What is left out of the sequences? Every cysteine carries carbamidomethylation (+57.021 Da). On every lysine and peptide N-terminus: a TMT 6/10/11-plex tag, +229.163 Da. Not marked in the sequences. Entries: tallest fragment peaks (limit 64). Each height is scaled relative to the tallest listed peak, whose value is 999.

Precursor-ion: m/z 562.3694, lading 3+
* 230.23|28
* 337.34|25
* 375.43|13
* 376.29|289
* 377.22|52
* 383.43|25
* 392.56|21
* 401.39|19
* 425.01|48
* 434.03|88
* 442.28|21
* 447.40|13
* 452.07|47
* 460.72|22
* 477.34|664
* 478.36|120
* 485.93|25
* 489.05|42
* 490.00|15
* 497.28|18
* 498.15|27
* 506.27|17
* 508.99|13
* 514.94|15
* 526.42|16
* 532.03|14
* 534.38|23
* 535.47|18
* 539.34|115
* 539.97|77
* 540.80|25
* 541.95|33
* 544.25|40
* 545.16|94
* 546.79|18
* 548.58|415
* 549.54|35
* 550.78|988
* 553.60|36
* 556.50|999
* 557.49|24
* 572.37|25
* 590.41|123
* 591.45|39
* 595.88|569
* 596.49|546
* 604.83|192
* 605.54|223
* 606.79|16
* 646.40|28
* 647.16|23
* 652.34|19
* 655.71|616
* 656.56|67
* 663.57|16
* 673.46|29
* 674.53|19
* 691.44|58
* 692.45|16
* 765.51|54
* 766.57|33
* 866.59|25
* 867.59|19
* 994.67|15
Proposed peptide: LVPILTQTLTK
Match confidence: 99%
PTMs: only the fixed ones
Theoretical neutral mass: 1684.0904 Da
Precursor mass error: -2.4 ppm
Cleavages seen: 8 of 10
Stretches of unproven order: L1-V2
Ion assignments: y1 at 376.29; y2 at 477.34; y3 at 590.41; y4 at 691.44; y6^2 at 460.72; b2 at 442.28; b3 at 539.34; b5 at 765.51; b5^2 at 383.43; b6 at 866.59; b6^2 at 434.03; b7 at 994.67; b8^2 at 548.58; b9^2 at 604.83; b10^2 at 655.71; y3-H2O at 572.37; y4-H2O at 673.46; b9-H2O^2 at 595.88; b10-H2O^2 at 646.40; precursor-H2O^3 at 556.50; y1 iso1 at 377.22; y2 iso1 at 478.36; y3 iso1 at 591.45; y4 iso1 at 692.45; b5 iso1 at 766.57

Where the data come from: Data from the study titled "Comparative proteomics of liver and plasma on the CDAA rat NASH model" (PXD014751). organism=Rattus norvegicus. The sample: strain: Han Wistar (RjHan:WI); time: 12 weeks on diet; diet: CDAA and CSAA animals mixed in one TMT plex. Proteins were subjected to digestion with trypsin. Data were collected with CID fragmentation on Orbitrap Fusion Lumos. MS2 resolution: low (0.5 m/z tolerance).